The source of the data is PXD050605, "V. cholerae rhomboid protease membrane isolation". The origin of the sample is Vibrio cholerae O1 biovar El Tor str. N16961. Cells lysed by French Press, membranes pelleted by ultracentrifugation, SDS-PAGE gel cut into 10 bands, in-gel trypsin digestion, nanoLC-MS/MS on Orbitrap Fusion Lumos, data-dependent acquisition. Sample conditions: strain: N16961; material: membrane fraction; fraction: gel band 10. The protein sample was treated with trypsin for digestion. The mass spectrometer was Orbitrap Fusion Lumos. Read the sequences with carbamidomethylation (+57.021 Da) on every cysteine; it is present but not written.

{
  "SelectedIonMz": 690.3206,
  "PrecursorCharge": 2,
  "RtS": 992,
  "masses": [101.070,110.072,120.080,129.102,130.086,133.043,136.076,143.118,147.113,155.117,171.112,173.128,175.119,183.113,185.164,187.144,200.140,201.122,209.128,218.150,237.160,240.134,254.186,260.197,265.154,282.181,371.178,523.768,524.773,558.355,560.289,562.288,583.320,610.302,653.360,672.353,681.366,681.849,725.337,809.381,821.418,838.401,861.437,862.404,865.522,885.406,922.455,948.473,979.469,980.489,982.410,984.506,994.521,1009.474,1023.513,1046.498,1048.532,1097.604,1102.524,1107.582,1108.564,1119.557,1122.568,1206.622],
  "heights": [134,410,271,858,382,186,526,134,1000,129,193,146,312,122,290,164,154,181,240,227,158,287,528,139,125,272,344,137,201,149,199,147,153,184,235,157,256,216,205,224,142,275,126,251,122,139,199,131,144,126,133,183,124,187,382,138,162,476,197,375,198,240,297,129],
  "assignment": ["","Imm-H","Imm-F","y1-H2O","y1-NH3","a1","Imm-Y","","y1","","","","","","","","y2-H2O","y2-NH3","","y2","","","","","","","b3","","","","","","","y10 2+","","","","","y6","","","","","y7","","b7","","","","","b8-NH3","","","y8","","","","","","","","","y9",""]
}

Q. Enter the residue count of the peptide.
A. Length: 11 residues.

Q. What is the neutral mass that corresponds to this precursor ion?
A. It comes to 1378.627 Da, via (m/z − 1.00728) × 2.

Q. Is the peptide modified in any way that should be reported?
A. No, nothing to report.

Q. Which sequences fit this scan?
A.
1. CPLFHETNYAK (0.90)

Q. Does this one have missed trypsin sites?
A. Count: 0.

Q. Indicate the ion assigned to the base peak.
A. The signal at m/z 147.113 is annotated y1: the last residue (K), charge 1+.